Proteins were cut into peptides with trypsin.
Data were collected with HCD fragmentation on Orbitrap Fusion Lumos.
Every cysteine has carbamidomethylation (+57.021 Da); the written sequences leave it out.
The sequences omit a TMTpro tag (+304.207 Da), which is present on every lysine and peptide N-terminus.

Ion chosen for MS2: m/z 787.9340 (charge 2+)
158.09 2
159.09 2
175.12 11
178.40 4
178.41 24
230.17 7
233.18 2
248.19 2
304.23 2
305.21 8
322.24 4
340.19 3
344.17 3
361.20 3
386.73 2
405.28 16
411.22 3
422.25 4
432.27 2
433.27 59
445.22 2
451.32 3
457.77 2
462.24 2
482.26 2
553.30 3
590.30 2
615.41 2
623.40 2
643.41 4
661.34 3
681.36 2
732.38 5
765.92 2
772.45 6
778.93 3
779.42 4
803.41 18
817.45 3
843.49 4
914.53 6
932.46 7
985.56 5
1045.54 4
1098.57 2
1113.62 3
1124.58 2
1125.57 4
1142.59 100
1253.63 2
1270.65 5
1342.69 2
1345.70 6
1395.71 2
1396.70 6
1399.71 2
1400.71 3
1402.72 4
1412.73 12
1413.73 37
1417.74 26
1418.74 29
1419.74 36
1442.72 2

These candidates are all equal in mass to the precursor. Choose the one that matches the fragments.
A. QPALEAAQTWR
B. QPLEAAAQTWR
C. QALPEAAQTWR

Candidate B, QPLEAAAQTWR.

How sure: confident
Matched peaks: y10 1142.59; b1 433.27; y7 803.41; a1 405.28; y1 175.12; tag ion 305.21; y8 932.46; b4 772.45; b6 914.53; y6 732.38; b7 985.56; y10-NH3 1125.57; prec-NH3^2+ 779.42; b5 843.49; y9 1045.54; b3 643.41; y2-NH3 344.17; y5 661.34; int PLEA 411.22; int PLEAAA 553.30; b8 1113.62; y2 361.20; prec-H2O^2+ 778.93; int PLE 340.19; int PLEAA 482.26; y3-NH3 445.22; y10-H2O 1124.58; y4 590.30; y3 462.24; imm. W 159.09; y1-NH3 158.09; a3 615.41